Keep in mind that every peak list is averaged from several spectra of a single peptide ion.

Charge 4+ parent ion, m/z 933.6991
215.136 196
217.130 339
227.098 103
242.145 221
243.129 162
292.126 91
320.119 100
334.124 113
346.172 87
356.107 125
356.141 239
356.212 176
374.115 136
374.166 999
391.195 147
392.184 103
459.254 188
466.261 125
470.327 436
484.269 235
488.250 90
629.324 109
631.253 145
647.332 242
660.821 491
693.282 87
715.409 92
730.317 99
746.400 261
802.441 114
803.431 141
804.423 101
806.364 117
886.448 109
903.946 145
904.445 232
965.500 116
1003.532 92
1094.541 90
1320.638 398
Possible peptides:
1. ELLQYVGTVEEDMVDGFPFEIPEEYSNMPLLK, 90%
Mods: none; Explained intensity: 79%; Backbone bonds with an ion: 13 of 31
Marked peaks:
215.14 → a2
227.10 → int(PE)
242.15 → int(LQ)
243.13 → b2
292.13 → int(QY)
320.12 → int(DGF)
356.11 → int(EED-H2O)
356.14 → int(PEE)
356.21 → b3
374.12 → int(EED)
374.17 → int(PFE)
391.20 → int(QYV)
466.26 → b4-H2O
470.33 → y4
484.27 → b4
629.32 → b5-H2O
647.33 → b5
660.82 → y11(2+)
715.41 → y6
746.40 → b6
802.44 → y7
886.45 → b8-H2O
903.95 → y15(2+)
904.45 → y15(2+) M+1
965.50 → y8
1003.53 → b9
1094.54 → y9
1320.64 → y11

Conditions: The specimen is from Zea mays. Fragmented by CID.